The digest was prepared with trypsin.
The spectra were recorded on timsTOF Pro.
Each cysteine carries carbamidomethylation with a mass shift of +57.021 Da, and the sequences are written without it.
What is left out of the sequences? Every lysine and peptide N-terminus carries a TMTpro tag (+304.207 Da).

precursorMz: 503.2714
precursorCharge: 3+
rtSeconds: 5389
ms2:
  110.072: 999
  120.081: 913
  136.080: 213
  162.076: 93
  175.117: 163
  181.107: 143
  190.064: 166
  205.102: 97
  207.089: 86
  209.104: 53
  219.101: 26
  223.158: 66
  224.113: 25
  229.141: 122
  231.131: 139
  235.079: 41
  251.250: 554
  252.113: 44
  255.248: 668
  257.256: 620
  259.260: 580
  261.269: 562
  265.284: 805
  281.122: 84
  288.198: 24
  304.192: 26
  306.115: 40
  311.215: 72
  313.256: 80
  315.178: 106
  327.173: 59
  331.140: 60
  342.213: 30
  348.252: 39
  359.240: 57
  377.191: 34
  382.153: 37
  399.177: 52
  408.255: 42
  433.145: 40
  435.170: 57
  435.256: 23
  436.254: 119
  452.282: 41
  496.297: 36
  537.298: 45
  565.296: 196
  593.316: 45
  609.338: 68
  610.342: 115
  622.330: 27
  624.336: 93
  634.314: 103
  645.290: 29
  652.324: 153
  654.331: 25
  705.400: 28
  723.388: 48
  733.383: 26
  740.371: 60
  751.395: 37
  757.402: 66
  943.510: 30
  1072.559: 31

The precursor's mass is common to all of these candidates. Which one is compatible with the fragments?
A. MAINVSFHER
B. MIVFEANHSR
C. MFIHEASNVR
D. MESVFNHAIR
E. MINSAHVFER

D. Per candidate, the matched b and y ions number 3 for A, 3 for B, 3 for C, 12 for D and 3 for E.

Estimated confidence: secure, 99%
Peak identities:
- imm. H, 110.072
- imm. F, 120.081
- y1, 175.117
- y2, 288.198
- y3-NH3, 342.213
- y3, 359.240
- internal FNH, 399.177
- a1, 408.255
- b1, 436.254
- y4, 496.297
- a2, 537.298
- b2, 565.296
- y5-NH3, 593.316
- y5, 610.342
- a3, 624.336
- b3-H2O, 634.314
- b3, 652.324
- b4-H2O, 733.383
- y6-NH3, 740.371
- b4, 751.395
- y6, 757.402
- y8, 943.510
- y9, 1072.559